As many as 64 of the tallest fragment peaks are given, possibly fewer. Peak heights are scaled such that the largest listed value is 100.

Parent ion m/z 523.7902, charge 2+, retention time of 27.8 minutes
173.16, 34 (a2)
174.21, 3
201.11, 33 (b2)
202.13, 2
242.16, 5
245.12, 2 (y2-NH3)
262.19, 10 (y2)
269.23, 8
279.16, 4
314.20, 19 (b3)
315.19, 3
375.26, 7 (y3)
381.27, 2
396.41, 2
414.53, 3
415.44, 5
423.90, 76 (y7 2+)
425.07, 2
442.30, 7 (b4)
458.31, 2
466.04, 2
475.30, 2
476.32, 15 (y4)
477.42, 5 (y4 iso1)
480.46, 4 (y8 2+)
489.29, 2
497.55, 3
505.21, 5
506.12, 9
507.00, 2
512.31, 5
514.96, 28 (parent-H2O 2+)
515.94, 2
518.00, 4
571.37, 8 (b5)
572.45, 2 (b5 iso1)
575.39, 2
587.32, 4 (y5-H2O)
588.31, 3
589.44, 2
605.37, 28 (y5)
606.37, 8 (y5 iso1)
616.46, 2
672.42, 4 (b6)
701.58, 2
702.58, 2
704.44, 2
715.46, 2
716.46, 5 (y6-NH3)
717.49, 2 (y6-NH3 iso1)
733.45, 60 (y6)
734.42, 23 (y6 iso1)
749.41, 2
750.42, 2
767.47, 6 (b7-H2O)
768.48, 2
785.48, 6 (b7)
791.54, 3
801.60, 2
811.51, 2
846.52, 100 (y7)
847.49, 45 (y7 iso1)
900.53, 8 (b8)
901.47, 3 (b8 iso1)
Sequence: SLLQETLDK
Confidence in the match: secure, 99%
Modified residues: none
Error: +0.3 ppm
Share of listed intensity explained: 84%
Bonds covered: 8 of 8
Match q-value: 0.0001
Measured neutral mass: 1045.566 Da
Order taken from the database: none

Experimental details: The sample was sourced from Eubacterium limosum. Conditions of this sample: strain: ATCC 8486; genome: CP019962.1; material: cells; treatment: gamma-butyrobetaine as growth substrate; dose: 50 mM; medium: defined anaerobic low salt medium. The digesting enzyme was trypsin. Mass spectrometer: Orbitrap Fusion. Fragment tolerance: 0.5 m/z.